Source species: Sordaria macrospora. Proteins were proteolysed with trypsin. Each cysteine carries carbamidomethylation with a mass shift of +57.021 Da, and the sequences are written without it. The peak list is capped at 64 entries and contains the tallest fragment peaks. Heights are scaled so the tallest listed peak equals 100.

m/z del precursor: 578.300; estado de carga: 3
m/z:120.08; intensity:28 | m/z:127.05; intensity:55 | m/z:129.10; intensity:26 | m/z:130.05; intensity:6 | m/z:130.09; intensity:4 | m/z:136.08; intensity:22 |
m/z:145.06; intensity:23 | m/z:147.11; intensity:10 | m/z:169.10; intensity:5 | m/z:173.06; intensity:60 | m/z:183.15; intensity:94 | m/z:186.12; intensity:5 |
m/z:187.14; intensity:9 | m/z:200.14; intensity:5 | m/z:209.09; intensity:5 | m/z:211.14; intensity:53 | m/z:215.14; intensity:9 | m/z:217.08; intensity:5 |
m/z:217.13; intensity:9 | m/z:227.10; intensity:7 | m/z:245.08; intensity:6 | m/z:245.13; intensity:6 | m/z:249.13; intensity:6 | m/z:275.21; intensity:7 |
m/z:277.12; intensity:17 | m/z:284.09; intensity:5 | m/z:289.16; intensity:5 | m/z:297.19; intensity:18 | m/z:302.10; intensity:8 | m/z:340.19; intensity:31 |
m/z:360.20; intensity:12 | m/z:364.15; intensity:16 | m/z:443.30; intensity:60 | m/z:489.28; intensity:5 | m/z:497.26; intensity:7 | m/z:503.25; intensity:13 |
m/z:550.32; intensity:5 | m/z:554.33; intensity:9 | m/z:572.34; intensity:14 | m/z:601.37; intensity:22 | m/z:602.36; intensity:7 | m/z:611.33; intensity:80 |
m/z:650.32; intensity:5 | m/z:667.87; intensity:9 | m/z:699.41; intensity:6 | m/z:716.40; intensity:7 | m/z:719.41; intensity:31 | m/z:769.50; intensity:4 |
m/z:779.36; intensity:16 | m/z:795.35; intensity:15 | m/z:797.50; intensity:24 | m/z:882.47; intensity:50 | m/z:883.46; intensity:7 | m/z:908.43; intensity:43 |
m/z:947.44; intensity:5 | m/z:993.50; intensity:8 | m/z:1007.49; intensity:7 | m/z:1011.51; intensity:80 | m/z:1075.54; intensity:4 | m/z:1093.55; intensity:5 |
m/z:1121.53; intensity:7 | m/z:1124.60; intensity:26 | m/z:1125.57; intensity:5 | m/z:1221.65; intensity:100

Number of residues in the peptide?
15 amino acid residues.

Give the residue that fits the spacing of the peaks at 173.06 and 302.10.
Delta = 129.04; match: glutamate (E) (residue mass 129.04).

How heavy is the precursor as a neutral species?
1731.878 Da [(m/z − 1.00728) × 3].

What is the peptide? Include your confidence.
GDEPLPLEYFEPAKK (0.99)

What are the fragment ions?
129.10,y1-H2O
130.09,y1-NH3
136.08,Imm-Y
145.06,a2
147.11,y1
169.10,internal-PA
173.06,b2
183.15,internal-PL-CO
200.14,internal-AK
209.09,internal-EP-H2O
211.14,internal-PL
217.08,internal-DE-CO
227.10,internal-EP
245.08,internal-DE
275.21,y2
277.12,internal-FE
284.09,b3-H2O
297.19,internal-PAK
302.10,b3
340.19,internal-EPL
443.30,y4
497.26,y8-H2O 2+
503.25,internal-PLEY
550.32,internal-PLPLE
554.33,y5-H2O
572.34,y5
611.33,y10 2+
650.32,internal-PLEYF
667.87,y11 2+
716.40,y12 2+
719.41,y6
779.36,internal-PLEYFE
882.47,y7
993.50,y8-H2O
1011.51,y8
1124.60,y9
1221.65,y10

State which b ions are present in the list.
b2 and b3.

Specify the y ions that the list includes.
y1, y2, y4, y5, y6, y7, y8, y9, y10, y11 and y12.